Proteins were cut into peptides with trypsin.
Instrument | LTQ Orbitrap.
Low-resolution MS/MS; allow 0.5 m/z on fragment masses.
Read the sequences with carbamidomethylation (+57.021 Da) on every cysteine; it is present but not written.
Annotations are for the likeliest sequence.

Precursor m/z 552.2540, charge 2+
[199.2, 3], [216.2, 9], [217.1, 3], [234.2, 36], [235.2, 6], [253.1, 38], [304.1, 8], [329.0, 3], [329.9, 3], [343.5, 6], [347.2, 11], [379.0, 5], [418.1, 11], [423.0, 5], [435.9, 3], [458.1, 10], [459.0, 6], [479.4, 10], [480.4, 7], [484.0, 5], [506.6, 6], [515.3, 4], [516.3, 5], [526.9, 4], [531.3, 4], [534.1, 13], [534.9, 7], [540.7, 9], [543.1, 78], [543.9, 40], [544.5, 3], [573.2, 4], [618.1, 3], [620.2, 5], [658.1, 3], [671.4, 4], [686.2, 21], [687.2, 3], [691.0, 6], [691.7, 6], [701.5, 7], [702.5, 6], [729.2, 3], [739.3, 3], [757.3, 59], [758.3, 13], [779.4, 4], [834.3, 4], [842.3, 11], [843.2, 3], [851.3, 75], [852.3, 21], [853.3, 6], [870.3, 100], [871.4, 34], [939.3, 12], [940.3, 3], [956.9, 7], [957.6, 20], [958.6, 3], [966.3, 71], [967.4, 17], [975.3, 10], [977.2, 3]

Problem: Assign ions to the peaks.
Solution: y2-H2O at 216.2, y2 at 234.2, b2 at 253.1, y3 at 347.2, y4 at 418.1, b8²⁺ at 479.4, y5 at 531.3, p-H2O²⁺ at 543.1, b4 at 573.2, b5 at 686.2, b5 M+1 at 687.2, b6-H2O at 739.3, b6 at 757.3, b6 M+1 at 758.3, a7 at 842.3, y7 at 851.3, b7 at 870.3, b7 M+1 at 871.4, b8-H2O at 939.3, b8-H2O M+1 at 940.3, b8 at 957.6, b8 M+1 at 958.6, y8 at 966.3, y8 M+1 at 967.4

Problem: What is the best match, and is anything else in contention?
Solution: HDCCLAISK, very strong

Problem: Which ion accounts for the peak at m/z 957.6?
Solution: For m/z 957.6, the assignment is b8: the first 8 residues (HDCCLAIS), charge 1+.